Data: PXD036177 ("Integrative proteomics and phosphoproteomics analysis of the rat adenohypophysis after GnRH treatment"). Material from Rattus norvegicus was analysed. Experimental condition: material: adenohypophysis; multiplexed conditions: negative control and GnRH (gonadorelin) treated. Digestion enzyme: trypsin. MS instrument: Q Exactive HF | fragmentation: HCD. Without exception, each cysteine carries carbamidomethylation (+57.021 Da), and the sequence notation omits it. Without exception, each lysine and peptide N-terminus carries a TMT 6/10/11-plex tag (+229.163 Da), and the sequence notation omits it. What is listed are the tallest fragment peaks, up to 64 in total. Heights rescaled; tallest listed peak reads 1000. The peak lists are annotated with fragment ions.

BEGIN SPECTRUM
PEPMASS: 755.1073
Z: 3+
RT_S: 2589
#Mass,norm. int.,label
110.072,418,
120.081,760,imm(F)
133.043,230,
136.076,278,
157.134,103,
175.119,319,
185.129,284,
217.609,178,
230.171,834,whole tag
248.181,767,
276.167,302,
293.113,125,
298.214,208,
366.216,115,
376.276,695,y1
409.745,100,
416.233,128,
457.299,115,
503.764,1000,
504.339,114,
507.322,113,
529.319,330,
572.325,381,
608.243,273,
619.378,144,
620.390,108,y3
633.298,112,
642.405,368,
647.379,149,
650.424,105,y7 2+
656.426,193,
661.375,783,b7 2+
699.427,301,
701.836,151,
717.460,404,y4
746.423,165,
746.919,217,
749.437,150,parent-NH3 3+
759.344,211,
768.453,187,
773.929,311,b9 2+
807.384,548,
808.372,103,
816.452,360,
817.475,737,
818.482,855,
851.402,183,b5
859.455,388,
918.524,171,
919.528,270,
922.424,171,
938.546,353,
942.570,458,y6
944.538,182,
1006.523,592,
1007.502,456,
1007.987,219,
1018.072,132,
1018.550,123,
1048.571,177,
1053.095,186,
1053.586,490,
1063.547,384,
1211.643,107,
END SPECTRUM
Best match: FSEEELKPQPMIK
Chance of being right: 50%
Other contenders: FSEEELKPQPIMK, 5%
More than one peptide fits the precursor and some of the fragments.
Observed mass: 2262.300 Da